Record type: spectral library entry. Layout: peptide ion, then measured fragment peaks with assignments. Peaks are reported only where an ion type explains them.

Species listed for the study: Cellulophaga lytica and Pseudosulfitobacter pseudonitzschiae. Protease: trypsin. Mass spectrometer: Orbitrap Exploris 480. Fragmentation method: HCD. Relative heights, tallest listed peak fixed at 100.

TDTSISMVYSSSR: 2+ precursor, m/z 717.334
173.129 | 2 <internal-SI-CO>
175.119 | 3 <y1>
189.087 | 9 <a2>
201.124 | 2 <internal-SI>
217.082 | 26 <b2>
262.152 | 2 <y2>
300.119 | 5 <b3-H2O>
318.129 | 8 <b3>
349.184 | 4 <y3>
387.151 | 23 <b4-H2O>
405.163 | 6 <b4>
419.190 | 2 <y4-NH3>
436.215 | 12 <y4>
490.250 | 4 <a5>
500.237 | 7 <b5-H2O>
518.251 | 2 <b5>
582.255 | 2 <y5-NH3>
587.263 | 2 <b6-H2O>
599.279 | 30 <y5>
698.347 | 25 <y6>
708.324 | 1 <precursor-H2O++>
817.382 | 1 <b8-H2O>
829.388 | 24 <y7>
898.410 | 3 <y8-H2O>
916.420 | 100 <y8>
1029.504 | 21 <y9>
1098.535 | 1 <y10-H2O>
1116.537 | 20 <y10>
1217.584 | 10 <y11>
Certainty: 0.99

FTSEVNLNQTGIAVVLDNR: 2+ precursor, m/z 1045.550
120.081 | 8 <immonium F>
175.119 | 6 <y1>
214.119 | 4 <internal-VN>
217.081 | 9 <internal-SE>
221.129 | 7 <a2>
231.114 | 4 <b2-H2O>
249.124 | 11 <b2>
289.162 | 49 <y2>
316.149 | 13 <internal-SEV>
318.144 | 13 <b3-H2O>
404.190 | 26 <y3>
417.198 | 8 <internal-TSEV>
437.205 | 5 <a4>
447.187 | 17 <b4-H2O>
465.198 | 25 <b4>
500.246 | 4 <y4-NH3>
517.274 | 52 <y4>
536.270 | 12 <a5>
546.253 | 11 <b5-H2O>
564.266 | 10 <b5>
616.343 | 69 <y5>
660.300 | 5 <b6-H2O>
661.283 | 12 <b6-NH3>
678.312 | 11 <b6>
715.410 | 33 <y6>
763.400 | 4 <a7>
773.386 | 5 <b7-H2O>
774.371 | 8 <b7-NH3>
786.448 | 70 <y7>
791.395 | 17 <b7>
887.433 | 4 <b8-H2O>
888.408 | 5 <b8-NH3>
899.536 | 12 <y8>
905.440 | 6 <b8>
956.553 | 70 <y9>
1016.471 | 6 <b9-NH3>
1033.503 | 6 <b9>
1057.601 | 70 <y10>
1117.520 | 4 <b10-NH3>
1167.653 | 5 <y11-H2O>
1168.637 | 8 <y11-NH3>
1185.661 | 45 <y11>
1282.679 | 12 <y12-NH3>
1299.701 | 100 <y12>
1395.761 | 4 <y13-NH3>
1412.788 | 37 <y13>
1509.801 | 10 <y14-NH3>
1526.829 | 62 <y14>
1625.907 | 11 <y15>
Certainty: 0.99

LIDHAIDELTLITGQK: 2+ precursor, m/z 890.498
110.071 | 19 <immonium H>
129.102 | 10 <y1-H2O>
130.086 | 5 <y1-NH3>
147.113 | 13 <y1>
199.180 | 15 <a2>
209.103 | 10 <internal-HA>
225.098 | 11 <internal-DH-CO>
227.175 | 4 <b2>
253.093 | 20 <internal-DH>
258.145 | 6 <y2-NH3>
275.171 | 7 <y2>
287.136 | 5 <internal-TGQ>
324.130 | 22 <internal-DHA>
332.193 | 34 <y3>
342.203 | 5 <b3>
416.216 | 5 <y4-NH3>
433.241 | 89 <y4>
437.215 | 25 <internal-IDHA>
451.267 | 34 <a4>
479.261 | 47 <b4>
522.302 | 24 <a5>
546.323 | 31 <y5>
550.299 | 86 <b5>
561.297 | 5 <b10++>
608.832 | 11 <b11-H2O++>
635.386 | 7 <a6>
659.408 | 18 <y6>
663.382 | 40 <b6>
710.893 | 6 <y13-H2O++>
719.899 | 72 <y13++>
724.901 | 8 <b13++>
760.459 | 26 <y7>
768.410 | 10 <y14-H2O++>
777.412 | 67 <y14++>
833.958 | 16 <y15++>
873.540 | 17 <y8>
881.496 | 31 <precursor-H2O++>
907.450 | 22 <b8>
1002.582 | 30 <y9>
1020.536 | 23 <b9>
1103.577 | 25 <b10-H2O>
1117.610 | 80 <y10>
1121.586 | 26 <b10>
1216.655 | 22 <b11-H2O>
1230.693 | 100 <y11>
1234.673 | 23 <b11>
1301.732 | 70 <y12>
1347.753 | 25 <b12>
1438.799 | 6 <y13>
1448.808 | 6 <b13>
1553.829 | 11 <y14>
Certainty: 0.99